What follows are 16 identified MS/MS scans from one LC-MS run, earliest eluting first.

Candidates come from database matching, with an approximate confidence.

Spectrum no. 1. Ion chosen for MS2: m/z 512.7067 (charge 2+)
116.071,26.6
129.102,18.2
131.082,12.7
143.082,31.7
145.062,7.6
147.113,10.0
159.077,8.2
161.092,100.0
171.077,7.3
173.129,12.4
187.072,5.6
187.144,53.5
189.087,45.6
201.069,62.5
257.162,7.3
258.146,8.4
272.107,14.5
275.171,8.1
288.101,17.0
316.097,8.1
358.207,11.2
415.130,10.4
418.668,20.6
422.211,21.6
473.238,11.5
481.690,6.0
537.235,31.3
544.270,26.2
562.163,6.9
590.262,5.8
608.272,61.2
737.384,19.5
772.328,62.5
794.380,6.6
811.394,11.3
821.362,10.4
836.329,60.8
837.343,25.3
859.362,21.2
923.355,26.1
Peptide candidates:
- TSC[+125.0477]ADM[+15.9949]QK [0.90]
Peak assignments: 129.10 (y1-H2O) | 147.11 (y1) | 159.08 (int AD-CO) | 161.09 (a2) | 171.08 (b2-H2O) | 187.07 (int AD) | 189.09 (b2) | 257.16 (y2-H2O) | 258.15 (y2-NH3) | 275.17 (y2) | 288.10 (int SC[+125.0477]-CO) | 316.10 (int SC[+125.0477]) | 358.21 (y3-CH4SO) | 415.13 (int C[+125.0477]AD) | 418.67 (y6^2) | 422.21 (y3) | 473.24 (y4-CH4SO) | 537.24 (y4) | 544.27 (y5-CH4SO) | 562.16 (int C[+125.0477]ADM[+15.9949]) | 590.26 (y5-H2O) | 608.27 (y5) | 772.33 (y6-CH4SO) | 836.33 (y6) | 859.36 (y7-CH4SO) | 923.36 (y7)

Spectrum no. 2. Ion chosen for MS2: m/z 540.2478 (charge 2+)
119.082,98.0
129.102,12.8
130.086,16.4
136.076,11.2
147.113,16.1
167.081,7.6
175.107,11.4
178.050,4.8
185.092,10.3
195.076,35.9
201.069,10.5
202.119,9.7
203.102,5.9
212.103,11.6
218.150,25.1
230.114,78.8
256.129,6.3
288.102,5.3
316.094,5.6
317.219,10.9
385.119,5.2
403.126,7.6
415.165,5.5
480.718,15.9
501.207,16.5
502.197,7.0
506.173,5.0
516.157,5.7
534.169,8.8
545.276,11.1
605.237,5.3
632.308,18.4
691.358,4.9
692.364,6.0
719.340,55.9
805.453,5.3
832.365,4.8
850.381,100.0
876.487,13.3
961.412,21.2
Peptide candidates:
- TQMSSC[+125.0477]VAK [0.90]
Peak assignments: 129.10 (y1-H2O) | 130.09 (y1-NH3) | 147.11 (y1) | 202.12 (a2) | 212.10 (b2-H2O) | 218.15 (y2) | 230.11 (b2) | 288.10 (int SC[+125.0477]-CO) | 316.09 (int SC[+125.0477]) | 317.22 (y3) | 385.12 (int SSC[+125.0477]-H2O) | 403.13 (int SSC[+125.0477]) | 415.17 (int SC[+125.0477]V) | 480.72 (y8-H2O^2) | 502.20 (int SSC[+125.0477]V) | 534.17 (int MSSC[+125.0477]) | 545.28 (y4) | 632.31 (y5) | 719.34 (y6) | 832.37 (y7-H2O) | 850.38 (y7) | 961.41 (y8-NH3)

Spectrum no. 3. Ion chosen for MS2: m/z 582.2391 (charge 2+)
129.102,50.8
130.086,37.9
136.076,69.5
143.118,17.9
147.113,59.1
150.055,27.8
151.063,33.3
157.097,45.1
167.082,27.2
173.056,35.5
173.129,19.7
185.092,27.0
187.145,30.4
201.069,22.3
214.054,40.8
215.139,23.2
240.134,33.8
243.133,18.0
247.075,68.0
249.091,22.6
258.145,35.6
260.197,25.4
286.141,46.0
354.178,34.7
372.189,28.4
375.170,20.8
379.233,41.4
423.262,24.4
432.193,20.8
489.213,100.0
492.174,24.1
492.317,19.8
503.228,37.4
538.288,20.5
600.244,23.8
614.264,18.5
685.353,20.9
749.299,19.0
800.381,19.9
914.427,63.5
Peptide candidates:
- DGLEMEK[+114.0429]C[+125.0477] [0.90]
Peak assignments: 173.06 (b2) | 247.08 (y1) | 258.15 (a3) | 286.14 (b3) | 489.21 (y2) | 503.23 (int MEK[+114.0429]) | 600.24 (y3-H2O) | 749.30 (y4)
Probable second peptide in the scan: TM[Oxidation]NDFDYLK [z=2] - 147.11 (y1) | 249.09 (b2) | 260.20 (y2) | 423.26 (y3) | 538.29 (y4) | 685.35 (y5) | 800.38 (y6) | 914.43 (y7)

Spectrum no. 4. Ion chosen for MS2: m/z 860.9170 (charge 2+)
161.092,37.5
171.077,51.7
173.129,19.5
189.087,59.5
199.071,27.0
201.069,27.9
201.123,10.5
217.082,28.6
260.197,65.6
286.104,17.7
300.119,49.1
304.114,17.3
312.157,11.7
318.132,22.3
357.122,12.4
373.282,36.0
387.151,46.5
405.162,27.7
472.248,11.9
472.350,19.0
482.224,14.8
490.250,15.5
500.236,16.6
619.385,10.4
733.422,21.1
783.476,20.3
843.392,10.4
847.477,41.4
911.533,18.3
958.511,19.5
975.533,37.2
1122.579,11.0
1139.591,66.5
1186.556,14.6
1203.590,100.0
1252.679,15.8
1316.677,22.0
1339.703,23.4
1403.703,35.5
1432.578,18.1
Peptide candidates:
- TSESLC[+125.0477]QNNM[+15.9949]VILK [0.90]
Peak assignments: 161.09 (a2) | 171.08 (b2-H2O) | 173.13 (int SL-CO) | 189.09 (b2) | 199.07 (int SE-H2O) | 201.12 (int SL) | 217.08 (int SE) | 260.20 (y2) | 286.10 (int SES-H2O) | 300.12 (b3-H2O) | 304.11 (int SES) | 318.13 (b3) | 357.12 (int C[+125.0477]Q) | 373.28 (y3) | 387.15 (b4-H2O) | 405.16 (b4) | 472.35 (y4) | 500.24 (b5-H2O) | 619.39 (y5) | 733.42 (y6) | 783.48 (y7-CH4SO) | 847.48 (y7) | 911.53 (y8-CH4SO) | 958.51 (y8-NH3) | 975.53 (y8) | 1139.59 (y9-CH4SO) | 1186.56 (y9-NH3) | 1203.59 (y9) | 1252.68 (y10-CH4SO) | 1316.68 (y10) | 1339.70 (y11-CH4SO) | 1403.70 (y11)

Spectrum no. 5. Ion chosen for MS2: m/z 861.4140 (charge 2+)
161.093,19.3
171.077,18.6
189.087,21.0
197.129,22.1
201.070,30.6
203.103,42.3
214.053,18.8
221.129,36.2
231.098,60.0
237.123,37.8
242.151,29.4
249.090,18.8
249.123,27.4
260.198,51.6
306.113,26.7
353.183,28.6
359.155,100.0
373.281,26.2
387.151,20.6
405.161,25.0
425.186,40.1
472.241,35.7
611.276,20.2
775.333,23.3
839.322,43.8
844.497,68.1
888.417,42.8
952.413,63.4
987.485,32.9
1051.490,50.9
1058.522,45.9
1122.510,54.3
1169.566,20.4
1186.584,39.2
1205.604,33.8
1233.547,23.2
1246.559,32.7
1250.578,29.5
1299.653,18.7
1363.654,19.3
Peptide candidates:
- TEQLQAVLC[+125.0477]STM[+15.9949]EK [0.90]
Peak assignments: 203.10 (a2) | 231.10 (b2) | 359.16 (b3) | 472.24 (b4) | 611.28 (y5) | 775.33 (y6-CH4SO) | 839.32 (y6) | 888.42 (y7-CH4SO) | 952.41 (y7) | 987.49 (y8-CH4SO) | 1051.49 (y8) | 1058.52 (y9-CH4SO) | 1122.51 (y9) | 1186.58 (y10-CH4SO) | 1233.55 (y10-NH3) | 1250.58 (y10) | 1363.65 (y11)

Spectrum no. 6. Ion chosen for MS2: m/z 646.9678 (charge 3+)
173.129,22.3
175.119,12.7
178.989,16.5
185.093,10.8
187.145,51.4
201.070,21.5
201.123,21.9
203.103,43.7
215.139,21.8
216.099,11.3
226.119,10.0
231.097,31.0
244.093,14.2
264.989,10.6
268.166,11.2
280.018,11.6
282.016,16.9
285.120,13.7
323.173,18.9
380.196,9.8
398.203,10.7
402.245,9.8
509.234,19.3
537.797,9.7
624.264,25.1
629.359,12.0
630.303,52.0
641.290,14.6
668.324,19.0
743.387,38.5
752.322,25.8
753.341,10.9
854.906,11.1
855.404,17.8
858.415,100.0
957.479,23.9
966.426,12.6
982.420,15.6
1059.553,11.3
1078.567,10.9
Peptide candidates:
- TEPPQGEDQVDIC[+125.0477]NLR [0.90]
Peak assignments: 175.12 (y1) | 203.10 (a2) | 216.10 (int DQ-CO) | 226.12 (int PQ) | 231.10 (b2) | 244.09 (int DQ) | 323.17 (int PPQ) | 380.20 (int PPQG) | 402.25 (y3) | 509.23 (int PPQGE) | 624.26 (int PPQGED) | 630.30 (y4) | 641.29 (prec-NH3^3) | 743.39 (y5) | 854.91 (y14^2) | 855.40 (y14^2+i) | 858.42 (y6) | 957.48 (y7) | 982.42 (b9)

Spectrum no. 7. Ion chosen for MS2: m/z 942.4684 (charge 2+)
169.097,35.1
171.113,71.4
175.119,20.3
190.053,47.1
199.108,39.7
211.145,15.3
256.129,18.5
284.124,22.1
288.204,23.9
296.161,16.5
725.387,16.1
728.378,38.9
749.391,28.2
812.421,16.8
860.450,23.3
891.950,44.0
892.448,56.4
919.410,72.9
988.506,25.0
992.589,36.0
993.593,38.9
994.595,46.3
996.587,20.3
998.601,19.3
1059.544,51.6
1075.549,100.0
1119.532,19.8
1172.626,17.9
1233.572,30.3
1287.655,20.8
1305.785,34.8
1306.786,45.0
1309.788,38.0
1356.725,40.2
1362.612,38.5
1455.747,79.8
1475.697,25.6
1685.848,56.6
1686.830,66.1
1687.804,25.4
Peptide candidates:
- TPPLLENSLPQC[+125.0477]YQR [0.90]
Peak assignments: 171.11 (a2) | 175.12 (y1) | 199.11 (b2) | 296.16 (b3) | 891.95 (y14^2) | 892.45 (y14^2+i) | 919.41 (y6) | 1119.53 (y8) | 1172.63 (b11-H2O) | 1233.57 (y9) | 1362.61 (y10) | 1475.70 (y11) | 1685.85 (y13)
Probable second peptide in the scan: SSSPAPADIAQTVQEDLR [z=2] - 288.20 (y2) | 860.45 (y7) | 988.51 (y8) | 1059.54 (y9) | 1287.66 (y11) | 1455.75 (y13)

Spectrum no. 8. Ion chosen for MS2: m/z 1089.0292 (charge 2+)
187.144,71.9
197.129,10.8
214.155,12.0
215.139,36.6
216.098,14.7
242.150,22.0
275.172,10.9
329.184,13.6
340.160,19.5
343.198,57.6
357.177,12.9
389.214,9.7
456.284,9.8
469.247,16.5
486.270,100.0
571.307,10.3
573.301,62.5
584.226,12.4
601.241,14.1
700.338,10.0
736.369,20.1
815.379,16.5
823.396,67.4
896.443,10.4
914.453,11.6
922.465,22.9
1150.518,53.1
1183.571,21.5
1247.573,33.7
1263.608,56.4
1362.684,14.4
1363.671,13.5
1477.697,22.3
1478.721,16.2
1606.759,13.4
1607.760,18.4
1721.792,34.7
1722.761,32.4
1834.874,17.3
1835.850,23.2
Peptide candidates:
- TLQLDEDVLC[+125.0477]VSYSPNQK [0.90]
Peak assignments: 187.14 (a2) | 197.13 (b2-H2O) | 214.16 (int LQ-CO) | 215.14 (b2) | 242.15 (int LQ) | 275.17 (y2) | 340.16 (int PNQ) | 343.20 (b3) | 357.18 (int QLD) | 389.21 (y3) | 456.28 (b4) | 469.25 (y4-NH3) | 486.27 (y4) | 571.31 (b5) | 573.30 (y5) | 700.34 (b6) | 736.37 (y6) | 815.38 (b7) | 823.40 (y7) | 896.44 (b8-H2O) | 914.45 (b8) | 922.47 (y8) | 1150.52 (y9) | 1263.61 (y10) | 1362.68 (y11) | 1477.70 (y12) | 1606.76 (y13) | 1607.76 (y13+i) | 1721.79 (y14) | 1834.87 (y15)

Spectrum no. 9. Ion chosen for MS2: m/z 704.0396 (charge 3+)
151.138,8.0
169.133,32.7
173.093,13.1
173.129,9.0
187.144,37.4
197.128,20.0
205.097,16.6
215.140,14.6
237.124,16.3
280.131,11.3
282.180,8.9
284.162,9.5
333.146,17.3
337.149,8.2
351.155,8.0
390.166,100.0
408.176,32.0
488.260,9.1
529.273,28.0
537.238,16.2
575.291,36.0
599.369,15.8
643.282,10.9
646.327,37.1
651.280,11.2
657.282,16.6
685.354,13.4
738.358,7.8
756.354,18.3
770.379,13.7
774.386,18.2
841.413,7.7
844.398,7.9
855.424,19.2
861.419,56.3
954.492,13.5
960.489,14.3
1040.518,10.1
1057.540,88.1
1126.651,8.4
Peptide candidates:
- TAIEC[+125.0477]LVVVPVSQASANQR [0.90]
Peak assignments: 169.13 (int VP-CO) | 173.09 (b2) | 197.13 (int VP) | 284.16 (int PVS) | 488.26 (y4) | 529.27 (y10^2) | 575.29 (y5) | 643.28 (b5) | 646.33 (y6) | 738.36 (b6-H2O) | 756.35 (b6) | 774.39 (y7) | 844.40 (y8-NH3) | 855.42 (b7) | 861.42 (y8) | 954.49 (b8) | 960.49 (y9) | 1040.52 (y10-NH3) | 1057.54 (y10)

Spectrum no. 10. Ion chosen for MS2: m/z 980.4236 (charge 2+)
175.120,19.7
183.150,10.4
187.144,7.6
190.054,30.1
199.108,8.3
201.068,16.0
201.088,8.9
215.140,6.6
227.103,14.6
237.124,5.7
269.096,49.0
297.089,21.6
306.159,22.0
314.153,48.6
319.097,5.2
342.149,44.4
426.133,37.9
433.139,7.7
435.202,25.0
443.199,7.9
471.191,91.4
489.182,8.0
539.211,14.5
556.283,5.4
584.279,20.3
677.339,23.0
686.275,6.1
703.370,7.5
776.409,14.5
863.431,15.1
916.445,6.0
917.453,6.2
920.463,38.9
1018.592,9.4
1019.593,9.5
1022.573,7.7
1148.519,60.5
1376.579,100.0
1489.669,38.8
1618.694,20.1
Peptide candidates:
- C[+125.0477]IELC[+125.0477]C[+125.0477]GSVK[+114.0429]EMR [0.90]
Peak assignments: 175.12 (y1) | 201.07 (a1) | 306.16 (y2) | 314.15 (a2) | 342.15 (b2) | 435.20 (y3) | 443.20 (a3) | 471.19 (b3) | 556.28 (a4) | 584.28 (b4) | 677.34 (y4) | 776.41 (y5) | 920.46 (y7) | 1148.52 (y8) | 1376.58 (y9) | 1489.67 (y10) | 1618.69 (y11)

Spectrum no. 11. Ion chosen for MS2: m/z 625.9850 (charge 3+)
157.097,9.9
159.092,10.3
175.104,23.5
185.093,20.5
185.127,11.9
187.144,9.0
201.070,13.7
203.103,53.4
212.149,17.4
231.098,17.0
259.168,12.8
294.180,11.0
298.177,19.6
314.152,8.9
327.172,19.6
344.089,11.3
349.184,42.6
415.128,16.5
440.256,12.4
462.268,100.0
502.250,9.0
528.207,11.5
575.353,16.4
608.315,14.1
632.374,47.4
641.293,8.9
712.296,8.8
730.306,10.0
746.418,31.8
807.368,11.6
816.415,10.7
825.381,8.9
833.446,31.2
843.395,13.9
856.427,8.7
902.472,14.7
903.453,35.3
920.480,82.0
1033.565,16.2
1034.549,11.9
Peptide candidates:
- TTLADC[+125.0477]LISSNGIISSR [0.90]
Peak assignments: 185.09 (b2-H2O) | 185.13 (int LA) | 203.10 (b2) | 298.18 (b3-H2O) | 349.18 (y3) | 415.13 (int ADC[+125.0477]) | 462.27 (y4) | 502.25 (b5) | 575.35 (y5) | 632.37 (y6) | 712.30 (b6-H2O) | 730.31 (b6) | 746.42 (y7) | 816.42 (y8-NH3) | 825.38 (b7-H2O) | 833.45 (y8) | 843.40 (b7) | 902.47 (y9-H2O) | 903.45 (y9-NH3) | 920.48 (y9) | 1033.57 (y10)

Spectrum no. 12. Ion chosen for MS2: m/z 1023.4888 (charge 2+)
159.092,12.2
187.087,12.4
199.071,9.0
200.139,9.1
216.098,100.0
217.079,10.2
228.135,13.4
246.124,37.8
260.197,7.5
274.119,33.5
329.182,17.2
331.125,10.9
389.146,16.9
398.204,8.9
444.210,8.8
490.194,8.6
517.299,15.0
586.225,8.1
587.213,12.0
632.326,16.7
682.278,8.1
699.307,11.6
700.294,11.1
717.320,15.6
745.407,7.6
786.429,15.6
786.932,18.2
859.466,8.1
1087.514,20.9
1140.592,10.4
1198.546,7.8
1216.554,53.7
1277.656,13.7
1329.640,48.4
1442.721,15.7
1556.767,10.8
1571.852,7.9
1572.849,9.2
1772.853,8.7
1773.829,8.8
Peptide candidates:
- SWDTNLIEC[+125.0477]NLDQELK [0.90]
Peak assignments: 159.09 (W immonium) | 200.14 (int NL-CO) | 216.10 (int TN) | 228.14 (int NL) | 246.12 (a2) | 260.20 (y2) | 274.12 (b2) | 329.18 (int TNL) | 331.13 (int DTN) | 389.15 (b3) | 444.21 (int DTNL) | 490.19 (b4) | 517.30 (y4) | 586.23 (b5-H2O) | 587.21 (b5-NH3) | 632.33 (y5) | 699.31 (b6-H2O) | 700.29 (b6-NH3) | 717.32 (b6) | 745.41 (y6) | 1087.51 (y8) | 1198.55 (y9-H2O) | 1216.55 (y9) | 1329.64 (y10) | 1442.72 (y11) | 1556.77 (y12) | 1772.85 (y14)

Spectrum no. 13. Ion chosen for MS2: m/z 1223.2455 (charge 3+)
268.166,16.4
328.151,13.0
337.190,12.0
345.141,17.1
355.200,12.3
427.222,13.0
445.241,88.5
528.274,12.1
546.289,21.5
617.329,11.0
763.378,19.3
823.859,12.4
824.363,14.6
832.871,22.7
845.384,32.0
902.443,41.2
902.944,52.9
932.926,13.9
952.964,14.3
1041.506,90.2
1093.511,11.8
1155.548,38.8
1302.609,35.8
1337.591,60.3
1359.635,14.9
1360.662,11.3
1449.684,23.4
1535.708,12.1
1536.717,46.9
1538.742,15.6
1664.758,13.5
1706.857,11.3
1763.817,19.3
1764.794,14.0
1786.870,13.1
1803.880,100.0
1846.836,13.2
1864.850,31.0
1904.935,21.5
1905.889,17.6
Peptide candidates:
- TQDSEGSFKLEDPTEVTPGLSFFNPVC[+125.0477]ATPNSK [0.90]
Peak assignments: 268.17 (int PGL) | 328.15 (int PTE) | 345.14 (b3) | 355.20 (int VTPG) | 427.22 (int PTEV) | 445.24 (y4) | 528.27 (y5-H2O) | 546.29 (y5) | 617.33 (y6) | 823.86 (b15-H2O^2) | 824.36 (b15-NH3^2) | 832.87 (b15^2) | 845.38 (y7) | 902.44 (y16^2) | 902.94 (y16^2+i) | 932.93 (b17^2) | 952.96 (y17^2) | 1041.51 (y9) | 1093.51 (b10) | 1155.55 (y10) | 1302.61 (y11) | 1337.59 (b12) | 1449.68 (y12) | 1536.72 (y13) | 1763.82 (b16) | 1786.87 (y16-NH3) | 1803.88 (y16) | 1846.84 (b17-H2O) | 1864.85 (b17) | 1904.94 (y17)

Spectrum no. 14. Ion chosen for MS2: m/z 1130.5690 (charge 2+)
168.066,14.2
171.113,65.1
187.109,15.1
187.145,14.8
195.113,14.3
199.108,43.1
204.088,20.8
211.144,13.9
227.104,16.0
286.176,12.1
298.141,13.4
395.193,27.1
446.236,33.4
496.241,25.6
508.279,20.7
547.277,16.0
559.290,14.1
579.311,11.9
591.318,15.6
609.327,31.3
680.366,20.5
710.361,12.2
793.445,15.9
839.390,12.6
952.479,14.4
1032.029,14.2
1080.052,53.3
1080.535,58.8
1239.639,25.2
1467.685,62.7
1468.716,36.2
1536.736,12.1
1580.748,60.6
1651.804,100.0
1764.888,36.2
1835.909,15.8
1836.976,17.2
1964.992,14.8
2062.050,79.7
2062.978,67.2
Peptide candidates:
- TPPEAIALC[+125.0477]SSLLEYTPSSR [0.90]
Peak assignments: 171.11 (a2) | 195.11 (int PP) | 199.11 (b2) | 227.10 (int PE) | 298.14 (int PEA) | 395.19 (int PPEA) | 446.24 (y4) | 496.24 (b5) | 508.28 (int PPEAI) | 547.28 (y5) | 579.31 (int PPEAIA) | 591.32 (b6-H2O) | 609.33 (b6) | 680.37 (b7) | 793.45 (b8) | 839.39 (y7) | 952.48 (y8) | 1080.05 (y19^2) | 1239.64 (y11) | 1467.69 (y12) | 1580.75 (y13) | 1651.80 (y14) | 1764.89 (y15) | 1835.91 (y16) | 1964.99 (y17) | 2062.05 (y18)

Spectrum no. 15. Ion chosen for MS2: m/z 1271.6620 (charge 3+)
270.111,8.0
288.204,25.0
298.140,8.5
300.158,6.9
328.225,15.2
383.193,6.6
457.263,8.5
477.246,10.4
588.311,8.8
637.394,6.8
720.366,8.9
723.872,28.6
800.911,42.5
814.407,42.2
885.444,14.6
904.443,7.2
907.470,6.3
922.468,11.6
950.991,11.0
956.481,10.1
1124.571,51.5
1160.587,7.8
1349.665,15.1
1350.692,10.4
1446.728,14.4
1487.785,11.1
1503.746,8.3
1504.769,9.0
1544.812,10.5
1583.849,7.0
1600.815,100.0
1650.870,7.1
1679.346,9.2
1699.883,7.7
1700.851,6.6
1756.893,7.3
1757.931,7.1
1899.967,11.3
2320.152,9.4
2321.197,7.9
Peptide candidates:
- TLLEGPDPAELLLMGSYLGK[GG]PGPPQPAAAPEGQDLR [0.90]
Peak assignments: 270.11 (int GPD) | 288.20 (y2) | 298.14 (int PAE) | 300.16 (int LEG) | 328.23 (b3) | 457.26 (b4) | 477.25 (int PGPPQ) | 588.31 (y5) | 637.39 (int PAELLL) | 723.87 (y14^2) | 800.91 (y16^2) | 814.41 (y7) | 885.44 (y8) | 956.48 (y9) | 1124.57 (y11) | 1160.59 (y22^2) | 1446.73 (y14) | 1503.75 (y15) | 1600.82 (y16) | 1899.97 (y18) | 2320.15 (y22)

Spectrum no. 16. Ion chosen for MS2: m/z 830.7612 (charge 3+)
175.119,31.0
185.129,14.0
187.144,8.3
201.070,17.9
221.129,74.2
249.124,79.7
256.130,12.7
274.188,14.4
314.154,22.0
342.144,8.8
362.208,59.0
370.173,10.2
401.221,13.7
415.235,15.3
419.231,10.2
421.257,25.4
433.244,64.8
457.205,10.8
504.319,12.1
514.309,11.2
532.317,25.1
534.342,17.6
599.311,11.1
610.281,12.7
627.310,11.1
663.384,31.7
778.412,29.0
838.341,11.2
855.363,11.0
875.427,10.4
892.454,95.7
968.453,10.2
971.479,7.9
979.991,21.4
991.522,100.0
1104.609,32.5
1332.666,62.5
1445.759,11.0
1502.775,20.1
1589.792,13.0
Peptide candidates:
- TFIAVPASNSGLC[+125.0477]IVNDELFVR [0.90]
Peak assignments: 175.12 (y1) | 185.13 (int IA) | 221.13 (a2) | 249.12 (b2) | 256.13 (int PAS) | 274.19 (y2) | 362.21 (b3) | 370.17 (int PASN) | 415.24 (b4-H2O) | 421.26 (y3) | 433.24 (b4) | 457.21 (int PASNS) | 504.32 (a5) | 514.31 (b5-H2O) | 532.32 (b5) | 534.34 (y4) | 663.38 (y5) | 778.41 (y6) | 875.43 (y7-NH3) | 892.45 (y7) | 971.48 (b10-NH3) | 979.99 (y17^2) | 991.52 (y8) | 1104.61 (y9) | 1332.67 (y10) | 1445.76 (y11) | 1502.78 (y12) | 1589.79 (y13)

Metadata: Sample species: Homo sapiens. SILAC HAP1 lysates (RIPA, 500 mM NaCl, sonication) pooled 1:1:1, acetone precipitated, trypsin digested; diGly antibody or TiO2 enrichment, SCX fractionation, StageTips; nanoLC C18 55 cm, DDA top15 HCD on Orbitrap. Sample details: strain: HAP1; material: cells; dose: 5 µM; time: 4 hours; extract: diGly (ubiquitin remnant) peptide enrichment. Digest: trypsin. Instrument = Q Exactive Plus; fragmentation = HCD.